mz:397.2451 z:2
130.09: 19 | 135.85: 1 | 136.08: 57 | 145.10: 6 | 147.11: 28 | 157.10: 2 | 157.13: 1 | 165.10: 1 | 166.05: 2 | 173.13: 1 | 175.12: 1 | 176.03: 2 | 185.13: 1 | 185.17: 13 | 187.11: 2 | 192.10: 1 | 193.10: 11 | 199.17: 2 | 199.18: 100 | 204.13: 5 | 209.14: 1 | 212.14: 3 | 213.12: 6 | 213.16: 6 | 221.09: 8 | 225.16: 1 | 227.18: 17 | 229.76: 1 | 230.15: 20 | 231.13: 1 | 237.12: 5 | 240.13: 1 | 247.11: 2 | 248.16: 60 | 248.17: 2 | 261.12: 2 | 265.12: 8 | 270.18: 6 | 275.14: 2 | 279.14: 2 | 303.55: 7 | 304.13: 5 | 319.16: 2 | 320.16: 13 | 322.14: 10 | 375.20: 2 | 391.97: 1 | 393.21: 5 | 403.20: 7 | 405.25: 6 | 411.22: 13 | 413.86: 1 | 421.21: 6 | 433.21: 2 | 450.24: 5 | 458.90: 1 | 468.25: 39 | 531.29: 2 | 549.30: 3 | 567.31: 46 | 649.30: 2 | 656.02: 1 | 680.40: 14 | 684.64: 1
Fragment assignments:
y1-NH3+: 130.09
imm(Y): 136.08
y1+: 147.11
internal VG: 157.10
internal LV-CO: 185.17
internal GY-CO: 193.10
a2+: 199.18
internal LV: 213.16
internal GY: 221.09
b2+: 227.18
y2-H2O+: 230.15
y2-NH3+: 231.13
internal YT-CO: 237.12
internal YT-H2O: 247.11
y2+: 248.16
internal YT: 265.12
internal LVG: 270.18
internal GYT-H2O: 304.13
internal VGY: 320.16
internal GYT: 322.14
y3-H2O+: 393.21
y3+: 411.22
internal VGYT: 421.21
y4-H2O+: 450.24
y4+: 468.25
y5-H2O+: 549.30
y5+: 567.31
y6+: 680.40
Ranked matches:
#1 LLVGYTK (prob. 99%)
Mods: none; Chemical formula: C38H64N8O10; Calculated mass: 792.4745 Da; Precursor mass error: +1.4 ppm; Backbone bonds with an ion: 6 of 6; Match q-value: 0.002; Measured neutral mass: 792.476 Da; Cleavage: one end was not made by the enzyme

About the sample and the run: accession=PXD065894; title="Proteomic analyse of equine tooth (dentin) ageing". The sample was prepared from Equus caballus. Label-free proteomics of equine cheek tooth dentin to find protein changes with ageing and with dental disease (apical infection). Teeth came from three groups of five horses: mature adult, old (healthy, age-matched control for disease) and diseased; this dataset is the dentin part of a four-tissue study. Experimental condition: material: dentin. The enzyme used for digestion was trypsin. MS instrument: Q Exactive HF.